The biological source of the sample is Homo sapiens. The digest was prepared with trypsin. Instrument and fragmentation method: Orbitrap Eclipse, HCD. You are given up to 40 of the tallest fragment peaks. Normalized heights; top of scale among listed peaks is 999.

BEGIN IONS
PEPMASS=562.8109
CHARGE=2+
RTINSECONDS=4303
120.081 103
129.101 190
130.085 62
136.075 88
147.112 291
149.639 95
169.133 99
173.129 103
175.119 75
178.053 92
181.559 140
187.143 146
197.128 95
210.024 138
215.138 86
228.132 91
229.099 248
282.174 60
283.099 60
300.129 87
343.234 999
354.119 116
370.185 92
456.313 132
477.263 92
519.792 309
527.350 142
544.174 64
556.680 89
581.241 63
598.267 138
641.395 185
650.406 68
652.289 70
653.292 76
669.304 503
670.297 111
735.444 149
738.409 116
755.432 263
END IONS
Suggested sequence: C(pyrocam)LLNNALPVK
Est. probability: 0.70
Also possible: another sequence or form 0.30
Measured neutral mass: 1123.607 Da
Explained peaks: 343.23: y3, 669.30: b6, 147.11: y1, 755.43: y7, 229.10: a2, 129.10: y1-H2O, 641.40: y6, 527.35: y5, 598.27: b5, 456.31: y4, 738.41: y7-NH3, 169.13: PV-CO internal, 197.13: PV internal, 370.19: b3, 228.13: LN internal, 300.13: NNA internal, 652.29: b6-NH3, 581.24: b5-NH3, 130.09: y1-NH3